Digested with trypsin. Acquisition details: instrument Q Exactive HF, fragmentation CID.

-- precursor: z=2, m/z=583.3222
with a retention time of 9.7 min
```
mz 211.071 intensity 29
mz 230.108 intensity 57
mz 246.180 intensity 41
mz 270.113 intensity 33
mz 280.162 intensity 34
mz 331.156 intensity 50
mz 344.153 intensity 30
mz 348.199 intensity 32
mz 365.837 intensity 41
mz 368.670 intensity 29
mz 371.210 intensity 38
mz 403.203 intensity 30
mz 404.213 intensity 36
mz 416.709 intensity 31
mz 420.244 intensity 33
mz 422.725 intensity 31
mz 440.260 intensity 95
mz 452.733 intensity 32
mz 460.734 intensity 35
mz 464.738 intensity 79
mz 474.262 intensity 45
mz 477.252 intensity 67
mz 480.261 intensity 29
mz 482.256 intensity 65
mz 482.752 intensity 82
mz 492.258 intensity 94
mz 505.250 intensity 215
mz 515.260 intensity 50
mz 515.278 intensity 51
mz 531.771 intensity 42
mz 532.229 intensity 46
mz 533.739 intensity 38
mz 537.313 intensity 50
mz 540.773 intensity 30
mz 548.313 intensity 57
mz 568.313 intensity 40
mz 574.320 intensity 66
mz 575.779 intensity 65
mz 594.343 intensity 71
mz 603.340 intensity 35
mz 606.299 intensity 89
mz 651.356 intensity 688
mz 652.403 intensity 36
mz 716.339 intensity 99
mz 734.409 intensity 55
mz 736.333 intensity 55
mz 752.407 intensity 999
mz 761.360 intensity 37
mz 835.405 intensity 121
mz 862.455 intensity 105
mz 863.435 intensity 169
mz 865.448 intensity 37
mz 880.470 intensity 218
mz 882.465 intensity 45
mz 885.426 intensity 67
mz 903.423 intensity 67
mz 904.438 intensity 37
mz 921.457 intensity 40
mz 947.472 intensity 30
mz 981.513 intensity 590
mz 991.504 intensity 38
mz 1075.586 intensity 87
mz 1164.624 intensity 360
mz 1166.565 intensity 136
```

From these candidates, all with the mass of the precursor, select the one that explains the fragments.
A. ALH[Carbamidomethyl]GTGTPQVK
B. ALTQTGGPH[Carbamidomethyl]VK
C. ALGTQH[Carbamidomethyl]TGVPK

Result: B, ALTQTGGPH[Carbamidomethyl]VK. Looking at matched b and y ions, we get 3 for A, 10 for B and 2 for C.

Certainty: 0.90
Interpreted peaks: 246.180 = y2; 440.260 = y3; 460.734 = b9^2; 482.256 = y9-18^2; 482.752 = y9-17^2; 515.278 = b5; 537.313 = y4; 574.320 = prec-18^2; 594.343 = y5; 651.356 = y6; 752.407 = y7; 862.455 = y8-18; 863.435 = y8-17; 880.470 = y8; 903.423 = b9-17; 981.513 = y9